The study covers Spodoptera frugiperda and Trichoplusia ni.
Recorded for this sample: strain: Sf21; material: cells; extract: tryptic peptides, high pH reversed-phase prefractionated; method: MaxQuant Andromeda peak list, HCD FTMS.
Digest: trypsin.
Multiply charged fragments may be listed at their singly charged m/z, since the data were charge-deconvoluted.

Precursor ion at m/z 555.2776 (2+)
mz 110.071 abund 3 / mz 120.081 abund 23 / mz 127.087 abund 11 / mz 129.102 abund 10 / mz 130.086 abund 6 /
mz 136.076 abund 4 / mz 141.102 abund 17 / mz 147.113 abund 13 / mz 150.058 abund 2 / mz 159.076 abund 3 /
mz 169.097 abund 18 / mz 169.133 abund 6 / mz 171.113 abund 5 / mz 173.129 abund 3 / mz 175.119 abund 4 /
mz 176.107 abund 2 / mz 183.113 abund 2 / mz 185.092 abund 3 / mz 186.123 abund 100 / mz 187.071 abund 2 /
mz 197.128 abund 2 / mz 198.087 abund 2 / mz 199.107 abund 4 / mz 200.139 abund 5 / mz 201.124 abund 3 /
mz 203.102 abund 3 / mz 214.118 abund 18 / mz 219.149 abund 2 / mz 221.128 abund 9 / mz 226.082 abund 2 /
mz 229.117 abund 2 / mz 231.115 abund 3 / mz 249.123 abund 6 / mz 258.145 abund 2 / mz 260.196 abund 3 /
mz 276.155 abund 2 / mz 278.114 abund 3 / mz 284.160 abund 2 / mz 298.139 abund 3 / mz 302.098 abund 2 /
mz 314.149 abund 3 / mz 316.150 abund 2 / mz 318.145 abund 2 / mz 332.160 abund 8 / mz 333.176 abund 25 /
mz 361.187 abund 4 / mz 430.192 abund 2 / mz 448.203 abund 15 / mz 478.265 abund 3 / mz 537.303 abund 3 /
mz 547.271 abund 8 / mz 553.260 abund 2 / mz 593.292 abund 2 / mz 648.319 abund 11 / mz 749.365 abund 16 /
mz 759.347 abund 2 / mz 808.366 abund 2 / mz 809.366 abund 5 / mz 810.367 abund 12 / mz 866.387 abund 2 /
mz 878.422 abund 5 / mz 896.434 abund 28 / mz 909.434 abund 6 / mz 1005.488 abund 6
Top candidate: NVFTTVDGEK
Probability correct: 99%
Mods: none; Molecular formula: C48H76N12O18; Calculated monoisotopic mass: 1108.5401 Da; Matched intensity: 67%; Backbone bonds with an ion: 8 of 9; Measured neutral mass: 1108.541 Da; Order taken from the database: N1-V2
Ion assignments:
mz 110.071 abund 3 n/a / mz 120.081 abund 23 imm(F) / mz 127.087 abund 11 n/a / mz 129.102 abund 10 y1-H2O / mz 130.086 abund 6 y1-NH3 /
mz 136.076 abund 4 n/a / mz 141.102 abund 17 n/a / mz 147.113 abund 13 y1 / mz 150.058 abund 2 n/a / mz 159.076 abund 3 internal GE-CO /
mz 169.097 abund 18 n/a / mz 169.133 abund 6 n/a / mz 171.113 abund 5 n/a / mz 173.129 abund 3 internal TV-CO / mz 175.119 abund 4 n/a /
mz 176.107 abund 2 n/a / mz 183.113 abund 2 internal TV-H2O / mz 185.092 abund 3 internal TT-H2O / mz 186.123 abund 100 a2 / mz 187.071 abund 2 internal GE /
mz 197.128 abund 2 n/a / mz 198.087 abund 2 n/a / mz 199.107 abund 4 n/a / mz 200.139 abund 5 n/a / mz 201.124 abund 3 internal TV /
mz 203.102 abund 3 internal TT / mz 214.118 abund 18 b2 / mz 219.149 abund 2 n/a / mz 221.128 abund 9 internal FT-CO / mz 226.082 abund 2 n/a /
mz 229.117 abund 2 n/a / mz 231.115 abund 3 n/a / mz 249.123 abund 6 internal FT / mz 258.145 abund 2 y2-H2O / mz 260.196 abund 3 n/a /
mz 276.155 abund 2 y2 / mz 278.114 abund 3 n/a / mz 284.160 abund 2 n/a / mz 298.139 abund 3 n/a / mz 302.098 abund 2 internal DGE /
mz 314.149 abund 3 n/a / mz 316.150 abund 2 y3-NH3 / mz 318.145 abund 2 n/a / mz 332.160 abund 8 n/a / mz 333.176 abund 25 y3 /
mz 361.187 abund 4 b3 / mz 430.192 abund 2 y4-H2O / mz 448.203 abund 15 y4 / mz 478.265 abund 3 n/a / mz 537.303 abund 3 n/a /
mz 547.271 abund 8 y5 / mz 553.260 abund 2 n/a / mz 593.292 abund 2 n/a / mz 648.319 abund 11 y6 / mz 749.365 abund 16 y7 /
mz 759.347 abund 2 n/a / mz 808.366 abund 2 n/a / mz 809.366 abund 5 n/a / mz 810.367 abund 12 n/a / mz 866.387 abund 2 n/a /
mz 878.422 abund 5 y8-H2O / mz 896.434 abund 28 y8 / mz 909.434 abund 6 n/a / mz 1005.488 abund 6 n/a